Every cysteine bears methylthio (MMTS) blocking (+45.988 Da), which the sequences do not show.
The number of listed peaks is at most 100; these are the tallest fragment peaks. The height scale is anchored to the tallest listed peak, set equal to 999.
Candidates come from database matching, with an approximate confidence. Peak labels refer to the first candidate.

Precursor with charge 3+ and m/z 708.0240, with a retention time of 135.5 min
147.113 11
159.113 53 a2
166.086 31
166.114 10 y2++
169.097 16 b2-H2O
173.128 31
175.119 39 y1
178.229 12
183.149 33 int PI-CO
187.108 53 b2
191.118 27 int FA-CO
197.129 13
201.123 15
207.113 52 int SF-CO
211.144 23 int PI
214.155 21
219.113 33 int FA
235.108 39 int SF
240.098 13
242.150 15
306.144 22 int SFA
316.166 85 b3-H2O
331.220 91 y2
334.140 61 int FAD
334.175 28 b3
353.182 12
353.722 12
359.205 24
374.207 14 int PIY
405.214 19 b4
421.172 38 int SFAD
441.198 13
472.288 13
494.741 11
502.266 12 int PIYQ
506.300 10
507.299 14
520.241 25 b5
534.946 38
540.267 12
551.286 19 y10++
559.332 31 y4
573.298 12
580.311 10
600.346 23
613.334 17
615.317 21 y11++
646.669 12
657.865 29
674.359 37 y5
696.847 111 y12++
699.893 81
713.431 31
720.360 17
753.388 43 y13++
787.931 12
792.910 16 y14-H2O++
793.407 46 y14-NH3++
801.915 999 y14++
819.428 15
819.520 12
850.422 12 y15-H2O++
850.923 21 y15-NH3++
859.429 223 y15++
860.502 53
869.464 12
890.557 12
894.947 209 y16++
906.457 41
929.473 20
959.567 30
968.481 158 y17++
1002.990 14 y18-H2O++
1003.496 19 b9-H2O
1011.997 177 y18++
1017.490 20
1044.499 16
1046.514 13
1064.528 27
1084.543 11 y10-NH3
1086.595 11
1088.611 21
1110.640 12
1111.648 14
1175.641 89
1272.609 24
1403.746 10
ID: VSFADPIYQAGLADDIDRR (99%)
Chemical formula: C93H144N26O31
Precursor mass error: +0.5 ppm
Explained intensity: 74%
Bonds covered: 13 of 18
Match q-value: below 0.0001
From protein: Telomere-associated protein RIF1 (Rif1, Q6PR54)
Residues: 2152-2170
Taxon: Mus musculus
Likely co-fragmented peptide: QLSEVFIQLPSR, charge 2, m/z 708.90; its peaks: 242.150 = b2, 359.205 = y3, 472.288 = y4, 600.346 = y5, 713.431 = y6, 860.502 = y7, 959.567 = y8, 1088.611 = y9, 1175.641 = y10

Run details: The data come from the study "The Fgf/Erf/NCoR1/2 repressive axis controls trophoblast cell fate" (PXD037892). Derived from Mus musculus. Sample conditions: strain: TSGFP trophoblast stem cell line; material: trophoblast stem cells; genotype: Tbl1x-3xFlag overexpression; treatment: PD0325901; dose: 3 µM; extract: anti-FLAG co-immunoprecipitation of nuclear extract, on-bead digest; method: Orbitrap Fusion Lumos. Proteolytic enzyme: trypsin. The fragments were produced by HCD.